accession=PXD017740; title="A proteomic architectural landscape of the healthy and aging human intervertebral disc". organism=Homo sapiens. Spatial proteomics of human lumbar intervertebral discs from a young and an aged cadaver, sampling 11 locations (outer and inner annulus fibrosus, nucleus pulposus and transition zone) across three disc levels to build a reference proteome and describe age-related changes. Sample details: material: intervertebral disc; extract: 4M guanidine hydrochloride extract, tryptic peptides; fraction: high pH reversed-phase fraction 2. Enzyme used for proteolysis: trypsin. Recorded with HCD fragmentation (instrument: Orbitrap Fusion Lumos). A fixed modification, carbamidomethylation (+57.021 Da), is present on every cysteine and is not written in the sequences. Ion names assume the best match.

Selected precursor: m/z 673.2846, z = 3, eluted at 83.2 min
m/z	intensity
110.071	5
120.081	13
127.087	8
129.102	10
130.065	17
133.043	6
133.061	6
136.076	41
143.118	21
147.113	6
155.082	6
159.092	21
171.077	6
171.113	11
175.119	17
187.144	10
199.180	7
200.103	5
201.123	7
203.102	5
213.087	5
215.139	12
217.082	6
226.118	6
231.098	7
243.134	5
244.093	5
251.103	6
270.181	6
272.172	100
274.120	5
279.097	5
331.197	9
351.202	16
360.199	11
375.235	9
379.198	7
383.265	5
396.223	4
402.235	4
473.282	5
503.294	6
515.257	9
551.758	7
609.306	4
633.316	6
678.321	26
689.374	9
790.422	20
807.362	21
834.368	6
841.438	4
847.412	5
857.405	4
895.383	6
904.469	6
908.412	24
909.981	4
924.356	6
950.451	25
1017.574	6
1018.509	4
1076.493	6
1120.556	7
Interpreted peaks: 136.08 imm(Y), 143.12 a(2), 159.09 imm(W), 171.11 b(2), 175.12 y(1), 203.10 internal TE-CO, 213.09 internal DP, 231.10 internal TE, 244.09 internal QD, 251.10 internal YS, 272.17 y(2), 515.26 y(4), 678.32 y(5), 807.36 y(6), 908.41 y(7), 924.36 b(9)
Putative peptide: VAYSN(+0.98)DSAN(+0.98)WTEYQDPR (90%)
PTMs: deamidation on N5 and deamidation on N9 | Calculated mass: 2016.8337 Da | Mass error: -0.9 ppm | Bonds covered: 8 of 16 | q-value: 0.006 | Protein match: Lactadherin (MFGE8, Q08431) | Location: 321-337 | Observed mass: 2016.832 Da